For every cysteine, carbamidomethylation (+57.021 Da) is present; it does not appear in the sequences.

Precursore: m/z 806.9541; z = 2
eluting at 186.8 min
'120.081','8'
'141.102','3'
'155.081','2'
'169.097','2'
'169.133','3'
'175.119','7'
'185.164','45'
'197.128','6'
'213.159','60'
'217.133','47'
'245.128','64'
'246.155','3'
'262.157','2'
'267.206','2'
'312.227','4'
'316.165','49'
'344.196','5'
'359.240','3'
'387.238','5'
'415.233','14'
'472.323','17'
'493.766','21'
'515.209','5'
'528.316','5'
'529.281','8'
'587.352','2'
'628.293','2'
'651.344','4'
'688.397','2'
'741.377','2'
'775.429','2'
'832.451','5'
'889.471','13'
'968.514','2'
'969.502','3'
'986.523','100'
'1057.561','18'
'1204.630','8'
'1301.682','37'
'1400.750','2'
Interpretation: VIVPFAPGGSTDIIAR
Est. probability: 99%
PTMs: none
Elemental formula: C74H121N19O21
Precursor mass error: -3.0 ppm
Bond coverage: 14 of 15
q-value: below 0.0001
Organism: Bordetella bronchiseptica
Order taken from the database: V1-I2
What each peak is: 986.523 [y10+]; 245.128 [PF internal]; 213.159 [b2+]; 316.165 [PFA internal]; 217.133 [PF-CO internal]; 185.164 [a2+]; 1301.682 [y13+]; 493.766 [y10++]; 1057.561 [y11+]; 472.323 [y4+]; 415.233 [VPFA internal]; 889.471 [y9+]; 529.281 [y11++]; 1204.630 [y12+]; 120.081 [imm. F]; 175.119 [y1+]; 197.128 [VP internal]; 515.209 [PGGSTD internal]; 344.196 [VPF internal]; 832.451 [y8+]; 651.344 [y13++]; 312.227 [b3+]; 969.502 [y10-NH3+]; 169.133 [VP-CO internal]; 359.240 [y3+]; 246.155 [y2+]; 141.102 [AP-CO internal]; 775.429 [y7+]; 1400.750 [y14+]; 968.514 [y10-H2O+]; 688.397 [y6+]; 169.097 [AP internal]; 155.081 [PG internal]; 587.352 [y5+]

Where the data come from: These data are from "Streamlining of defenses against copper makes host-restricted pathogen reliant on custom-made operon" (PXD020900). The biological source of the sample is Bordetella bronchiseptica. Sample conditions: material: cells; medium: Stainer-Scholte medium. Digestion protease: trypsin. MS/MS acquired on Q Exactive.